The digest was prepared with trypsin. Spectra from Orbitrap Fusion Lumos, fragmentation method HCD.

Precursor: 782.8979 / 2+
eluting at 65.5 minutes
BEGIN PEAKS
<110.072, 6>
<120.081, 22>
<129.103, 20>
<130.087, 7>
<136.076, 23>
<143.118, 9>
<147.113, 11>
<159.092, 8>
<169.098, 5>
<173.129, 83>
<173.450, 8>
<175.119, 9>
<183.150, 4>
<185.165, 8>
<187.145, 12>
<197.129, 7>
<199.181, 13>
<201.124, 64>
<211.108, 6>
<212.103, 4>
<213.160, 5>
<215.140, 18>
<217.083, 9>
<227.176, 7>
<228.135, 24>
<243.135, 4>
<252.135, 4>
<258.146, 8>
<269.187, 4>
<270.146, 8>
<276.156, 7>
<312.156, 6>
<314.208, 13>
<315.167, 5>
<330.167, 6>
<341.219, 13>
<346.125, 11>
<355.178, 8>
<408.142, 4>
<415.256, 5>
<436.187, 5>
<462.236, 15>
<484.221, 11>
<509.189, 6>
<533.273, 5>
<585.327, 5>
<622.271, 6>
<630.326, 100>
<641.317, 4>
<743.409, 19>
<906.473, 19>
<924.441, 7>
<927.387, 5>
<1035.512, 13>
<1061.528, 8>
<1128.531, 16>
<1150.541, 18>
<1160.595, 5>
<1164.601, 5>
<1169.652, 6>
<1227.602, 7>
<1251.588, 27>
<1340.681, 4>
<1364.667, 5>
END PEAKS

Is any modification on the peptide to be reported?
No, there is none to report.

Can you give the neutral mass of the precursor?
Multiplying (m/z − 1.00728) by 2 gives a neutral mass of 1563.781 Da.

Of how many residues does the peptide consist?
Length: 13 residues.

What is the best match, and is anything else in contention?
#1 SLITDEYLPAWEK (prob. 0.99)

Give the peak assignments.
y1-H2O 129.103, y1-NH3 130.087, immonium Y 136.076, y1 147.113, immonium W 159.092, int PA 169.098, a2 173.129, int IT-CO 187.145, int IT-H2O 197.129, int LI-CO 199.181, b2 201.124, int IT 215.140, int TD 217.083, int LI 227.176, y2-H2O 258.146, y2 276.156, int ITD-H2O 312.156, b3 314.208, int ITD 330.167, int TDE 346.125, int PAW 355.178, int DEY 408.142, b4 415.256, y3 462.236, int PAWE 484.221, int TDEY 509.189, y4 533.273, y5 630.326, b6-H2O 641.317, y6 743.409, y7 906.473, y8 1035.512, y9 1150.541, y10 1251.588, y11 1364.667

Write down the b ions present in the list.
b2, b3 and b4.

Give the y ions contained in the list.
y1, y2, y3, y4, y5, y6, y7, y8, y9, y10 and y11.

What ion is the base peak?
The ion y5 gives the peak at m/z 630.326; it corresponds to the last 5 residues (PAWEK), charge 1+.